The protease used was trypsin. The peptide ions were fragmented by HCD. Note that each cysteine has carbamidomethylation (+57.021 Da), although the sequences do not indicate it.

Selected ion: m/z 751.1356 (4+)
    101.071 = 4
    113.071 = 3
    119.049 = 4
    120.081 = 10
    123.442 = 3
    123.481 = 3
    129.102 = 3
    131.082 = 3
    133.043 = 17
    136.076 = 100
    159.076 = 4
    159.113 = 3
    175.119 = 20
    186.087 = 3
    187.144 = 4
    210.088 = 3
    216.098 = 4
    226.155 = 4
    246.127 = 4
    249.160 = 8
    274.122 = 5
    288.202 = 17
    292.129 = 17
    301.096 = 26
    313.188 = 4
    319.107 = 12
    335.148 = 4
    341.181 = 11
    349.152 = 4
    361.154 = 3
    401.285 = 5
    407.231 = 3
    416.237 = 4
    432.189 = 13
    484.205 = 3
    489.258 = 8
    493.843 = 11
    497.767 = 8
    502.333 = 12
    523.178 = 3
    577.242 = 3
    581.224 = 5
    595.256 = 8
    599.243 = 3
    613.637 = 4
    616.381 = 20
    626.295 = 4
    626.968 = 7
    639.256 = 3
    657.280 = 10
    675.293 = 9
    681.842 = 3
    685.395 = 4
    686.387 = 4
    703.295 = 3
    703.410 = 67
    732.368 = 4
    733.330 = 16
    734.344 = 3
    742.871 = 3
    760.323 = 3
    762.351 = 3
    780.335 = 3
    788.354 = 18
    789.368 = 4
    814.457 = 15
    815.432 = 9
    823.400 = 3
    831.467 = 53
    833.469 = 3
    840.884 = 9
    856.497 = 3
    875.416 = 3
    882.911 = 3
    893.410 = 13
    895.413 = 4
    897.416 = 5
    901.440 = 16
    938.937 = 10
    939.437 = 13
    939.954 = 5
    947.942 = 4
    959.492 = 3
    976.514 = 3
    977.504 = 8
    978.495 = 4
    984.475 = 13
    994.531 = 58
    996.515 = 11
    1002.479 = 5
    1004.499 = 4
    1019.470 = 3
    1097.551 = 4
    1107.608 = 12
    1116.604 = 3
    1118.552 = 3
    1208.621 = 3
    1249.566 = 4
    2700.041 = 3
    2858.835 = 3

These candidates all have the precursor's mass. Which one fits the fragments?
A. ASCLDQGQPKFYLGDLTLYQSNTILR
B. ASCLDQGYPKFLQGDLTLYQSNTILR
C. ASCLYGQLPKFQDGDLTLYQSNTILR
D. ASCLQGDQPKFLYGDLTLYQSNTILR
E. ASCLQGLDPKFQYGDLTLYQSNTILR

Option C: ASCLYGQLPKFQDGDLTLYQSNTILR.

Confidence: confident
What each peak is: imm(Q) = 101.071, imm(F) = 120.081, a2 = 131.082, imm(C(cam)) = 133.043, imm(Y) = 136.076, b2 = 159.076, y1 = 175.119, GQ internal = 186.087, QS internal = 216.098, PK internal = 226.155, CL-CO internal = 246.127, CL internal = 274.122, y2 = 288.202, YQ internal = 292.129, b3-H2O = 301.096, b3 = 319.107, YGQ internal = 349.152, SCL internal = 361.154, y3 = 401.285, y7-H2O(2+) = 407.231, y7(2+) = 416.237, b4 = 432.189, y8-NH3(2+) = 489.258, y8(2+) = 497.767, y4 = 502.333, b5-H2O = 577.242, b5 = 595.256, y5 = 616.381, y6-H2O = 685.395, y6-NH3 = 686.387, y6 = 703.410, b7 = 780.335, y7 = 831.467, b15(2+) = 840.884, b8-H2O = 875.416, b8 = 893.410, b16(2+) = 897.416, b17-H2O(2+) = 938.937, b17-NH3(2+) = 939.437, b17(2+) = 947.942, y8-H2O = 976.514, y25(3+) = 977.504, y8 = 994.531, b18(2+) = 1004.499, y9 = 1107.608, b10 = 1118.552